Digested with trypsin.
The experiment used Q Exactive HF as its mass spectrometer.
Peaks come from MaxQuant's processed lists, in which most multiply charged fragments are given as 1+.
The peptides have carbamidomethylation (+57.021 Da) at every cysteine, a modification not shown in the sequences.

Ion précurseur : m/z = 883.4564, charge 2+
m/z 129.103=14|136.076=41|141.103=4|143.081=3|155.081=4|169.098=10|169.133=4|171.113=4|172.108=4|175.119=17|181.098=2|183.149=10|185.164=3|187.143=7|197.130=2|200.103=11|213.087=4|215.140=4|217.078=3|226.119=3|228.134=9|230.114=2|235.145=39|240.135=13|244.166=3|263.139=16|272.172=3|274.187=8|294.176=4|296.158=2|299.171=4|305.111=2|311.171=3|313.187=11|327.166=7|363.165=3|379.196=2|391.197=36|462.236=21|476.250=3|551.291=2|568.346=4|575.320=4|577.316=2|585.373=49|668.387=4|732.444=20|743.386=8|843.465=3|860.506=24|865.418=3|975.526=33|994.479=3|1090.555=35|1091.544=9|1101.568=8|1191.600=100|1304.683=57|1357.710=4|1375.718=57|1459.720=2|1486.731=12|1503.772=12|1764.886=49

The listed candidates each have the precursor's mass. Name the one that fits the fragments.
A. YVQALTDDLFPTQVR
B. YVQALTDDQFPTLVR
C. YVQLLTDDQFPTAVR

Option B: YVQALTDDQFPTLVR.

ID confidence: 99%
Assignments:
imm Y 136.076
internal-QA-CO 172.108
y1 175.119
internal-LT-CO 187.143
internal-LT-H2O 197.130
internal-QA 200.103
internal-LT 215.140
internal-VQ 228.134
a2 235.145
b2 263.139
y2 274.187
internal-VQA 299.171
internal-QAL 313.187
b3 391.197
b4 462.236
y5-NH3 568.346
b5 575.320
y5 585.373
y6 732.444
y13-H2O++ 743.386
y7-NH3 843.465
y7 860.506
y8 975.526
y9 1090.555
y10 1191.600
y11 1304.683
y12-H2O 1357.710
y12 1375.718
y13-NH3 1486.731
y13 1503.772